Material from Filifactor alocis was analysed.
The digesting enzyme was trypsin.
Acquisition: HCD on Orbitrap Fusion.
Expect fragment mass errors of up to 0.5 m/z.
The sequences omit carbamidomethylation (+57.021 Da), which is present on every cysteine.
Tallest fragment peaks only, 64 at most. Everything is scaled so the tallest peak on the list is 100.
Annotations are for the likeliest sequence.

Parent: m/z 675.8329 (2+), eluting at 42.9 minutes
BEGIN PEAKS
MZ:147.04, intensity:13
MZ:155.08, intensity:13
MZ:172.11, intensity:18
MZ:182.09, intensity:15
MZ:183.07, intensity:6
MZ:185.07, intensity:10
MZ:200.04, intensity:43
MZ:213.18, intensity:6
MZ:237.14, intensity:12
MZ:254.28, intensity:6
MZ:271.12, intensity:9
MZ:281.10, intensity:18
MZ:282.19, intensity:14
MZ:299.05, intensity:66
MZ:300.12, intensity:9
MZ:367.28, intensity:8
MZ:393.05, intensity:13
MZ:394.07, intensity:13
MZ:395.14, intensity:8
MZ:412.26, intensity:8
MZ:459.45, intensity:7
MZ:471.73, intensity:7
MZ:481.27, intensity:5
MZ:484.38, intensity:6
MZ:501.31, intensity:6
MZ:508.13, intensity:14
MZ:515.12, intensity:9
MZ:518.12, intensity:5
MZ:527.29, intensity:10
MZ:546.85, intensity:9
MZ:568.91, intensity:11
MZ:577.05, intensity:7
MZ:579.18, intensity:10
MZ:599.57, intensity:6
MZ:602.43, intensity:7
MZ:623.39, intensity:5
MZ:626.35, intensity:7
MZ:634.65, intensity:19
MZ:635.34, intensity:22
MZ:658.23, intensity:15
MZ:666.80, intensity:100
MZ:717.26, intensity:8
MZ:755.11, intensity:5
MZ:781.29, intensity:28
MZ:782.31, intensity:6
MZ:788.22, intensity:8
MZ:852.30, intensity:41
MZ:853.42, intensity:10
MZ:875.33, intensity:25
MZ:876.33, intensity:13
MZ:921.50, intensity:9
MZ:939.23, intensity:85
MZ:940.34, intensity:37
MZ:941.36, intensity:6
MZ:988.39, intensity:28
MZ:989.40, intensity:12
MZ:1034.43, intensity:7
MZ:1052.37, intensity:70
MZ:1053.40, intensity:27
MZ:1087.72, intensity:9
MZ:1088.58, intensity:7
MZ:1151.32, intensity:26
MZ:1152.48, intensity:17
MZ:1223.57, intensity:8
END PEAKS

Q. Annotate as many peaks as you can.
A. 147.04: y1, 393.05: y3, 508.13: y4, 579.18: y5, 781.29: y7, 852.30: y8, 939.23: y9, 1052.37: y10, 1151.32: y11, 200.04: b2, 299.05: b3, 412.26: b4, 1034.43: y10-H2O, 182.09: b2-H2O, 281.10: b3-H2O, 481.27: b5-H2O, 755.11: b8-NH3, 172.11: a2, 271.12: a3, 666.80: precursor-H2O^2+, 782.31: y7 13C, 853.42: y8 13C, 940.34: y9 13C, 1053.40: y10 13C, 1152.48: y11 13C

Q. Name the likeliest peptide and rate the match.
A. QAVLSADSADM[Oxidation]VK (confidence 99%)

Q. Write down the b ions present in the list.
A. b2, b3 and b4.

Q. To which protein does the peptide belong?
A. Copper amine oxidase domain protein (HMPREF0389_01546, D6GTV7), residues 43 to 55.

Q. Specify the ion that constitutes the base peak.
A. The peak at m/z 666.80 is precursor-H2O^2+: the whole peptide after loss of water.